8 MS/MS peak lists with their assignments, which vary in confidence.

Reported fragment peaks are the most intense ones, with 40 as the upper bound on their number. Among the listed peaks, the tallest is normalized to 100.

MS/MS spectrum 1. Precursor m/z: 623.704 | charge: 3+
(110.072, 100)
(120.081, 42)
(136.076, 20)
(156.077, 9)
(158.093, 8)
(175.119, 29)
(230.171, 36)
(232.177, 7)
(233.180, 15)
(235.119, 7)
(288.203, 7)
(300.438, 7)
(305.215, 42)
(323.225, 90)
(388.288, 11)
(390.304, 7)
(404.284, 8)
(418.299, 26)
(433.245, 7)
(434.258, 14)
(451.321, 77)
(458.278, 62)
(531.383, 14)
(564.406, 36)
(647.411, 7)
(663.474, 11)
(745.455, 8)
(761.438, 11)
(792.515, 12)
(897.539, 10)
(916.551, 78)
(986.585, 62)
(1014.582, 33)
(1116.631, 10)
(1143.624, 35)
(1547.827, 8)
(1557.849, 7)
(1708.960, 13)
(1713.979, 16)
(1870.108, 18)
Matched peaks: no assignments
Rank 1: no confident match

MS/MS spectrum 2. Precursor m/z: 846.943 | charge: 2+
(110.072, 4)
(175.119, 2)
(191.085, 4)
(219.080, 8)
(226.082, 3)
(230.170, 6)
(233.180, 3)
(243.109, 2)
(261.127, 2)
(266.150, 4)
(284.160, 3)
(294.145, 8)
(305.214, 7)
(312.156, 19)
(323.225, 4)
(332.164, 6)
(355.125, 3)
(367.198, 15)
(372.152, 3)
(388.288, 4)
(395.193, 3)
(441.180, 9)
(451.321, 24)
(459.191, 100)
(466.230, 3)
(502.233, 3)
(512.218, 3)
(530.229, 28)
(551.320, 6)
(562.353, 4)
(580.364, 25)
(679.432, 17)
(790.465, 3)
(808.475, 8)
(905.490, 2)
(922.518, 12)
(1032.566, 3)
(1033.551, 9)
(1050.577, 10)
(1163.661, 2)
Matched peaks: no assignments
Rank 1: no confident match

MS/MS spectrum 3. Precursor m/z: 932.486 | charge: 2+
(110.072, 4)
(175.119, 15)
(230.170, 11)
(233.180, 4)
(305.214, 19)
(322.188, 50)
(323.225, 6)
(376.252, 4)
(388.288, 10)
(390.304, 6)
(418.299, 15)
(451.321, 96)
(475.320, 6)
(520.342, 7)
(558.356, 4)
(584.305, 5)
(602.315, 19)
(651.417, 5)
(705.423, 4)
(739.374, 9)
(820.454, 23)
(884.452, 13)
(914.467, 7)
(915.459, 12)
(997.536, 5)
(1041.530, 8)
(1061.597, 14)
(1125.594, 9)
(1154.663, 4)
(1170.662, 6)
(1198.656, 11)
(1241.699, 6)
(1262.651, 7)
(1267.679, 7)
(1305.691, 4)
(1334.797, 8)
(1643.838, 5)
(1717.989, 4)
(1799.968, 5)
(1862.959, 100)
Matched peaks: no assignments
Rank 1: no peptide assigned

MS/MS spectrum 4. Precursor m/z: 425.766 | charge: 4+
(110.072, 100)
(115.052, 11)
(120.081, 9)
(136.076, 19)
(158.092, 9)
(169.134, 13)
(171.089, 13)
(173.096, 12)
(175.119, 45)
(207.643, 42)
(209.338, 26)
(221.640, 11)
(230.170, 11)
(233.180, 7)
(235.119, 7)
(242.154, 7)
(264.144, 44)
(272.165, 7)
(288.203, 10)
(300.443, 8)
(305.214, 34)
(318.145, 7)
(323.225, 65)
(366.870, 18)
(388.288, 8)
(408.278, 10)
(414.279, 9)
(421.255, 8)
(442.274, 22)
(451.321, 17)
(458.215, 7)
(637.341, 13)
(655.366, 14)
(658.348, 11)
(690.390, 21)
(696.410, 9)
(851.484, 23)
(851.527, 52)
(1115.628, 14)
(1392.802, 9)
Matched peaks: no assignments
Rank 1: no peptide assigned

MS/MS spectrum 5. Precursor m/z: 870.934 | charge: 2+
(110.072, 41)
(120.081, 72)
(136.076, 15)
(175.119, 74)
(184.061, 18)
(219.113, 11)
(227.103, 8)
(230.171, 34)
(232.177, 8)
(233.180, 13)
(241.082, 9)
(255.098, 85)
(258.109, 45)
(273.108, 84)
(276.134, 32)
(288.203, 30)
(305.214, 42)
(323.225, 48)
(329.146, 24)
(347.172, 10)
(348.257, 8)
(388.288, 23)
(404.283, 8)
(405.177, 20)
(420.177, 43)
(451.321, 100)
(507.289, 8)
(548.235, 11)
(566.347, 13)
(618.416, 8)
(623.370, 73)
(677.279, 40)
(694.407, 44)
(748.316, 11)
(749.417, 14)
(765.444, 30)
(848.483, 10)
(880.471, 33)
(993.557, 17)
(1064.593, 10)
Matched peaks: no assignments
Rank 1: unassigned

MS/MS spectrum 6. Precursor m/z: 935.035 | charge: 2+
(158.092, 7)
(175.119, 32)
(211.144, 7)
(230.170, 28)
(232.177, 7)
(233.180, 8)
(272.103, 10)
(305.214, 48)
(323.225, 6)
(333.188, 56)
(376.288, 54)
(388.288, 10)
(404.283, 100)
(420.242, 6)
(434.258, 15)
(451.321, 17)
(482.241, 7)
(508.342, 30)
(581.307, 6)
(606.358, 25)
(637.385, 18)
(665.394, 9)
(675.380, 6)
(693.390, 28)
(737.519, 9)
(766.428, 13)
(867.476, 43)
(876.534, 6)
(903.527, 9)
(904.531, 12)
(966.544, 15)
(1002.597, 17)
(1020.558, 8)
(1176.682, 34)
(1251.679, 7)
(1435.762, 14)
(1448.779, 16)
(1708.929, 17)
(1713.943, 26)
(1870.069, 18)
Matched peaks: no assignments
Rank 1: no reliable match

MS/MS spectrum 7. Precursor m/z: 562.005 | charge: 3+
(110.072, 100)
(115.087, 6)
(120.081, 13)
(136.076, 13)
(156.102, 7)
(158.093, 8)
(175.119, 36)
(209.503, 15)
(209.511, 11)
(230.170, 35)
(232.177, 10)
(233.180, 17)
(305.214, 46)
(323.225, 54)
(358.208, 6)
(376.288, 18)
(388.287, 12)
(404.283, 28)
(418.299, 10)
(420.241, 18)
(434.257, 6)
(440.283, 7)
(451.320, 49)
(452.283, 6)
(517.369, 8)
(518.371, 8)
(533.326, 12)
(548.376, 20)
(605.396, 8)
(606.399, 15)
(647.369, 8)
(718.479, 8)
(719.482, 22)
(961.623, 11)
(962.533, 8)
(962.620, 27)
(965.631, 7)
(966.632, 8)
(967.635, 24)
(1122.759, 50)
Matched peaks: no assignments
Rank 1: unassigned

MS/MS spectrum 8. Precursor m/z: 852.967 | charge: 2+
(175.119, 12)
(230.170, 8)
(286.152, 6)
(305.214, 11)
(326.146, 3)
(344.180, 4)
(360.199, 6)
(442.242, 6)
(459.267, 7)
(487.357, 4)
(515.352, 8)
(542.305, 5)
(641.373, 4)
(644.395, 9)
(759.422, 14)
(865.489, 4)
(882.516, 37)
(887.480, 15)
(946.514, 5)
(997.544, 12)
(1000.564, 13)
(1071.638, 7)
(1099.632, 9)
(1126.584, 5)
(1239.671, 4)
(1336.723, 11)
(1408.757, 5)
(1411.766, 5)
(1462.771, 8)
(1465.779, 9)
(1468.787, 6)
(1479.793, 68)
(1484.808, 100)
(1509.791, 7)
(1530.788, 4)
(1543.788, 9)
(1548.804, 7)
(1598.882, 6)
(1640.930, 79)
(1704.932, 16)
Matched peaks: no assignments
Rank 1: unidentified

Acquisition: This sample is of Homo sapiens origin. The digest was prepared with trypsin. The instrument used was Q Exactive HF-X. Charge deconvolution was applied to those fragments whose charge was readable.